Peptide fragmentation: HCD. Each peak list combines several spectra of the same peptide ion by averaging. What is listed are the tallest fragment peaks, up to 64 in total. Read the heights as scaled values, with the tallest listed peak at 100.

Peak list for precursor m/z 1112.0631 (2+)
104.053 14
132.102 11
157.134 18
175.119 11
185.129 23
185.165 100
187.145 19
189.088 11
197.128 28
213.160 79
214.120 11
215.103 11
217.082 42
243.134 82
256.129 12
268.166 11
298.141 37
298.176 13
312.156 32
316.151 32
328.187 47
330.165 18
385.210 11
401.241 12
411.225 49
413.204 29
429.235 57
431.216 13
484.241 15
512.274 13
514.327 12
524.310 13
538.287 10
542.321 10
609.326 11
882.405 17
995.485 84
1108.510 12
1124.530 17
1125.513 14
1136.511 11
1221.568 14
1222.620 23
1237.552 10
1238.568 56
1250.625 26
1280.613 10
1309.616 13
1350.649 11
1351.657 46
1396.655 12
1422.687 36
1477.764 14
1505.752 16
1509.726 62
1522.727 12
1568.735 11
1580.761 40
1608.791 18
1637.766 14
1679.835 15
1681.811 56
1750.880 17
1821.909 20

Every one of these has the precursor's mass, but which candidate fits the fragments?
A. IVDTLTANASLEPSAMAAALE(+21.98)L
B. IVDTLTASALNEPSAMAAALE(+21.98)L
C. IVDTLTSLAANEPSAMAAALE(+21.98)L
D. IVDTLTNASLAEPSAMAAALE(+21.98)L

(B)
b and y ions matched in the spectrum: 12 for A, 15 for B, 13 for C and 11 for D.

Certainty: very strong
Assigned peaks: Imm-M 104.053 | y1 132.102 | internal-AL-CO 157.134 | internal-AL 185.129 | a2 185.165 | internal-DT-CO 189.088 | b2 213.160 | internal-AAA 214.120 | internal-VD 215.103 | internal-DT 217.082 | internal-PSA 256.129 | internal-VDT-H2O 298.141 | internal-DTL-H2O 312.156 | internal-VDT 316.151 | b3 328.187 | internal-DTL 330.165 | a4 401.241 | b4-H2O 411.225 | b4 429.235 | internal-DTLT 431.216 | a5 514.327 | b5-H2O 524.310 | y5 538.287 | b5 542.321 | y6 609.326 | y10 995.485 | y11 1124.530 | y12 1238.568 | y13 1351.657 | y14 1422.687 | y15 1509.726 | y16 1580.761 | y17 1681.811